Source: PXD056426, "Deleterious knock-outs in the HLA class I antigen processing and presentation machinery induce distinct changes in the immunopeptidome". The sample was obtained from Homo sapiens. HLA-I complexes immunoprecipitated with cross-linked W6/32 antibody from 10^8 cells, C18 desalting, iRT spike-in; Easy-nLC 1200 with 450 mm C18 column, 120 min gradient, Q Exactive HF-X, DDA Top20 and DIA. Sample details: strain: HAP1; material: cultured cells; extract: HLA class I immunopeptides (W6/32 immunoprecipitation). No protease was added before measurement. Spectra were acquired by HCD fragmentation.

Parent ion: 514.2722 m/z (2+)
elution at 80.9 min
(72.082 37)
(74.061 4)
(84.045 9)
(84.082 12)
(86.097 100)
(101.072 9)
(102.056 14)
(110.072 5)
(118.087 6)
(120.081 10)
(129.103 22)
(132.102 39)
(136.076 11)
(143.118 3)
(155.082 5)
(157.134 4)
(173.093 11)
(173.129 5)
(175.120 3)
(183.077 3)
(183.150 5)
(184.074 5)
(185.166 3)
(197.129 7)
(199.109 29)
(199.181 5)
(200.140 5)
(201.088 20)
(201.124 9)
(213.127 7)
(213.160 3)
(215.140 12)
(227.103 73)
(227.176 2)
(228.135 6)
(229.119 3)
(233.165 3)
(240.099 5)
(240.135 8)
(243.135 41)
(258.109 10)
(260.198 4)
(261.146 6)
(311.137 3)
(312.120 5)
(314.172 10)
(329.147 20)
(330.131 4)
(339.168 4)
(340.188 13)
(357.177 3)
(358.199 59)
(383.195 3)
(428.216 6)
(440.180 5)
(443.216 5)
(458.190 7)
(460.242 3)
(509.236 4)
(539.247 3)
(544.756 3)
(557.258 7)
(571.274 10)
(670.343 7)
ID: IEAEQVPEL - 0.99
PTMs: none | Molecular formula: C45H74N10O17 | Calculated monoisotopic mass: 1026.5233 Da | Share of listed intensity explained: 77% | Cleavages seen: 7 of 8 | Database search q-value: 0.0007 | Measured neutral mass: 1026.530 Da | Order not shown by the fragments: I1-E2
Explained peaks:
m/z 72.082: imm. V
m/z 84.045: imm. E-H2O
m/z 86.097: imm. L/I
m/z 101.072: imm. Q
m/z 102.056: imm. E
m/z 132.102: y1
m/z 173.093: internal EA-CO
m/z 183.077: internal EA-H2O
m/z 197.129: internal VP
m/z 199.109: internal PE-CO
m/z 200.140: internal QV-CO
m/z 201.088: internal EA
m/z 215.140: a2
m/z 227.103: internal PE
m/z 228.135: internal QV
m/z 240.099: internal EQ-H2O
m/z 243.135: b2
m/z 258.109: internal EQ
m/z 261.146: y2
m/z 311.137: internal AEQ-H2O
m/z 312.120: internal EAE-H2O
m/z 314.172: b3
m/z 329.147: internal AEQ
m/z 330.131: internal EAE
m/z 339.168: internal EQV-H2O
m/z 340.188: y3-H2O
m/z 357.177: internal EQV
m/z 358.199: y3
m/z 428.216: internal AEQV
m/z 443.216: b4
m/z 458.190: internal EAEQ
m/z 571.274: b5
m/z 670.343: b6